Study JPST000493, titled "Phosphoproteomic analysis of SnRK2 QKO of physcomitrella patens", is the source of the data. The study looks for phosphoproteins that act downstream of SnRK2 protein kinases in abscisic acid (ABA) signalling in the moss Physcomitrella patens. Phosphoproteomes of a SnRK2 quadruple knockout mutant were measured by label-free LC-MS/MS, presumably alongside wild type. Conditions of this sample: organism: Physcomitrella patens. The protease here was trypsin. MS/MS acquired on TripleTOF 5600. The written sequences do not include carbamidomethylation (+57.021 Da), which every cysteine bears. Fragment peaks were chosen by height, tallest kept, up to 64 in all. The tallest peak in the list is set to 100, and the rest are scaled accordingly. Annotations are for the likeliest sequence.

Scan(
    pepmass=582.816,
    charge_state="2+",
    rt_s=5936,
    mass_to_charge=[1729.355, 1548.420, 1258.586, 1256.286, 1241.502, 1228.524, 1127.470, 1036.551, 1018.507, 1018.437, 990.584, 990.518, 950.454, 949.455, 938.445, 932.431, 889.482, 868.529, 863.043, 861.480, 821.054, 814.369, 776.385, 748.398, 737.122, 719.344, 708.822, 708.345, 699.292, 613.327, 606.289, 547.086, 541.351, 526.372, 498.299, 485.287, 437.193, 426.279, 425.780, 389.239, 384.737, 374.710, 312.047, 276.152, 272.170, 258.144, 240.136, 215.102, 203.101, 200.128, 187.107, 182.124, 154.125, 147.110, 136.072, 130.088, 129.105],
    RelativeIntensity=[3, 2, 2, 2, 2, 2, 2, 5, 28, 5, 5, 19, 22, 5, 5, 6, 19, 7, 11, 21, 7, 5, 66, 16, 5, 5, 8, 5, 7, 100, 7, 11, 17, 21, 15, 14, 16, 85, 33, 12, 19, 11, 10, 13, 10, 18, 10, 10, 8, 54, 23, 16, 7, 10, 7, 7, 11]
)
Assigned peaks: 130.088 y1-NH3, 136.072 imm. Y, 147.110 y1, 258.144 y2-H2O, 276.152 y2, 389.239 y3, 498.299 b4, 613.327 b5, 776.385 b6, 861.480 a7, 889.482 b7, 938.445 y7, 990.518 a8, 1018.507 b8
Top hit: LLRDDYIEK
ID confidence: 99%
Lower-ranked matches: none
Elemental formula: C52H85N13O17; Calculated monoisotopic mass: 1163.6186 Da; Bonds covered: 6 of 8; Order not shown by the fragments: R3-D4